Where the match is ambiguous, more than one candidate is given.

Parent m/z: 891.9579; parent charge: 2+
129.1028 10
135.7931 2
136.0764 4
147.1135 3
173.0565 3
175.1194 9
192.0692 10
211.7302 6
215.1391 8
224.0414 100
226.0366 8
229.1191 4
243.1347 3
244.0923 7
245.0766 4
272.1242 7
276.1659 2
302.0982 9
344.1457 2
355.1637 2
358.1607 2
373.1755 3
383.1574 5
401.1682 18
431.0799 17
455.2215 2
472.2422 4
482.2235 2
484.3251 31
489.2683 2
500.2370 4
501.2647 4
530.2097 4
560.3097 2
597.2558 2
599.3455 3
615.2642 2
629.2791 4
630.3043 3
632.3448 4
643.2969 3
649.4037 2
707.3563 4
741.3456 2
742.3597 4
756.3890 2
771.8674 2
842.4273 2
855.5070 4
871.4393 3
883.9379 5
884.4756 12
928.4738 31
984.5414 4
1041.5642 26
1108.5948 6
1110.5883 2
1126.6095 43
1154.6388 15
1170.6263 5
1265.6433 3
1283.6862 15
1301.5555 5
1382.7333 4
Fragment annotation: y1 147.1135 | y4 501.2647 | y5 630.3043 | y7 871.4393 | y8 928.4738 | y9 1041.5642 | y10 1154.6388 | y11 1283.6862 | y12 1382.7333 | y13++ 756.3890 | y15++ 842.4273 | b3 272.1242 | b4 401.1682 | b5 500.2370 | b6 629.2791 | b7 742.3597 | y6-NH3 741.3456 | b4-H2O 383.1574 | b5-H2O 482.2235 | b12-NH3 1265.6433 | a2 129.1028 | a5 472.2422 | GDE internal 302.0982 | DEV internal 344.1457 | EN(-nh3)K internal 355.1637 | EVE internal 358.1607
Candidate peptides:
- VGDEVEIIGLQEEN(-nh3)KK 0.70
Observed mass: 1781.901 Da

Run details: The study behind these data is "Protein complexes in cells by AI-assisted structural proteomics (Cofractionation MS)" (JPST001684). The origin of the sample is Bacillus subtilis subsp. subtilis str. 168. The sample: strain: 168. Enzyme: trypsin. The instrument was Q Exactive.